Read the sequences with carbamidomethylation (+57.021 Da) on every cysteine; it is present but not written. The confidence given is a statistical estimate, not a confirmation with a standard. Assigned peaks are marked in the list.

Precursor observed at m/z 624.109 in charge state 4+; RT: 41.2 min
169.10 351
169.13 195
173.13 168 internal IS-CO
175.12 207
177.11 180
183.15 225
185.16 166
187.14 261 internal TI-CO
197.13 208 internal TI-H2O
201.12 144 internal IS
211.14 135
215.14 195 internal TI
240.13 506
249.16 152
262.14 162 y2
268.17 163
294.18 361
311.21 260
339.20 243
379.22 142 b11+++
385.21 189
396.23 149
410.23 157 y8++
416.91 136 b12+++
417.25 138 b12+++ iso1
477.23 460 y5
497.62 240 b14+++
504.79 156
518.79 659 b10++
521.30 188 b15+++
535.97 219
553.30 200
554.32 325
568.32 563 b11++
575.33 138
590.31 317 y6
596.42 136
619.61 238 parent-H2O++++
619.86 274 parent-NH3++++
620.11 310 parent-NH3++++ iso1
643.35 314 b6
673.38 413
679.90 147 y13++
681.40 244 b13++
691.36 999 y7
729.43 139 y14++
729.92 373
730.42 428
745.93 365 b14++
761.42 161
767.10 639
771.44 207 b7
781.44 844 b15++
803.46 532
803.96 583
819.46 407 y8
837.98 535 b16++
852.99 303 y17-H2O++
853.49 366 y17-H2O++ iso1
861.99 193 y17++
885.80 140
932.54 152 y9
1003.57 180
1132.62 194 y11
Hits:
#1 RSVQTAKGAHVLIEALKTISGADK | very high, 99%
Elemental formula: C108H189N33O34
Calculated mass: 2492.4075 Da
Explained intensity: 56%
Cleavages seen: 13 of 23
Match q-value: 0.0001
From protein: Dolichyl-diphosphooligosaccharide--protein glycosyltransferase subunit 2 (OstDelta, Q7K110)
Position in protein: 247-270

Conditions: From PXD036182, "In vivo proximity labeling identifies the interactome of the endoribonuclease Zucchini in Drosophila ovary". Species: Drosophila melanogaster. Experimental condition: material: ovary; genotype: transgenic Zucchini-TurboID; treatment: bait: Zucchini-TurboID; extract: streptavidin-enriched biotinylated peptides. The proteins underwent trypsin digestion. Fragmentation: HCD; instrument: Orbitrap Eclipse.